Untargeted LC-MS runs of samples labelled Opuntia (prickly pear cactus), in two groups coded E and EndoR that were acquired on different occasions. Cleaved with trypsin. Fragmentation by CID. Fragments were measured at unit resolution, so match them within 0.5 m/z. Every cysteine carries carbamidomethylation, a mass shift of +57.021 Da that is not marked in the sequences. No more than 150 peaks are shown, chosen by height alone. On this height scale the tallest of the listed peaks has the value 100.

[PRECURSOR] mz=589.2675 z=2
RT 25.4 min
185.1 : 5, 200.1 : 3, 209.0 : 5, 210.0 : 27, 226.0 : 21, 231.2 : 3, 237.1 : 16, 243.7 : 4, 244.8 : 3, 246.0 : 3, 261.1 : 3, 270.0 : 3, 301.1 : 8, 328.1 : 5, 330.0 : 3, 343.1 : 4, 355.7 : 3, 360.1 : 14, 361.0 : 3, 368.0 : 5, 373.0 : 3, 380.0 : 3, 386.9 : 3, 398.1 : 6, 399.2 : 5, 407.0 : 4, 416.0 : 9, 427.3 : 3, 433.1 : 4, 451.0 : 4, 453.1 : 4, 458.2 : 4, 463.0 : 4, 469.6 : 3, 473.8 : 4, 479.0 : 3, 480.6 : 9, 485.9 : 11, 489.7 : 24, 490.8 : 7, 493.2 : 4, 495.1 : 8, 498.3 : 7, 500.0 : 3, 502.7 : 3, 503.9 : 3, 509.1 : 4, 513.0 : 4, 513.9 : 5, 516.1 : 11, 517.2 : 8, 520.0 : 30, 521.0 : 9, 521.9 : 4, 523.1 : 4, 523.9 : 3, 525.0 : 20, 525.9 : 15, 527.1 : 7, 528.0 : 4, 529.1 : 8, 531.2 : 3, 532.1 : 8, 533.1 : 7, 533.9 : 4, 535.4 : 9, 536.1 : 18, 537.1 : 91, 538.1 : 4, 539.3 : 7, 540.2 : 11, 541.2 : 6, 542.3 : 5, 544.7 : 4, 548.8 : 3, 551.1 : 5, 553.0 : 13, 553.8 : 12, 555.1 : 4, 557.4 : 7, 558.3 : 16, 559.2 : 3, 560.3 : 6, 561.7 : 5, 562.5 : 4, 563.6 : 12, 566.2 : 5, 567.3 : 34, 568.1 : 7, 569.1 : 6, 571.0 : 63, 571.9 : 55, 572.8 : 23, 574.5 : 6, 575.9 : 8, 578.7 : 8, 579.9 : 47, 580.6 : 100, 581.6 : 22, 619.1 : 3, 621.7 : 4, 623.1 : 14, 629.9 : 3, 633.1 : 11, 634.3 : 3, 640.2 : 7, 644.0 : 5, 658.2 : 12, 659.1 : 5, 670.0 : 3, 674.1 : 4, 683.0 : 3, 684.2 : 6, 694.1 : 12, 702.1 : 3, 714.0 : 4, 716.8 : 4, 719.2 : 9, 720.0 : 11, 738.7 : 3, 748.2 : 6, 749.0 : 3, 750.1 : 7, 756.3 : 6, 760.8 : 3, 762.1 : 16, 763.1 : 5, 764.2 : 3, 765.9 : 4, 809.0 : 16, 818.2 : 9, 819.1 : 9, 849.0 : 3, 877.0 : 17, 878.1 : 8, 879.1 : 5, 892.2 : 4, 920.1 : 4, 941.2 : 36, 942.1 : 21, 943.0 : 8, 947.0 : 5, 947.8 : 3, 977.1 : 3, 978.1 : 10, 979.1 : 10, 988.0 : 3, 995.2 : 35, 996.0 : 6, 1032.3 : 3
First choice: GAATDELCNAR
Est. probability: 99%
Runners-up: nothing close
Error: +0.9 ppm | Explained intensity: 18% | Bonds covered: 8 of 10 | Residues whose order the peaks leave open: G1-A2, A10-R11
Fragment matches: 246.0 -> y2, 360.1 -> y3, 520.0 -> y4, 633.1 -> y5, 762.1 -> y6, 877.0 -> y7, 978.1 -> y8, 489.7 -> y8++, 525.0 -> y9++, 301.1 -> b4, 416.0 -> b5, 658.2 -> b7, 818.2 -> b8, 579.9 -> parent-H2O++, 361.0 -> y3 iso1, 521.0 -> y4 iso1, 659.1 -> b7 iso1, 763.1 -> y6 iso1, 878.1 -> y7 iso1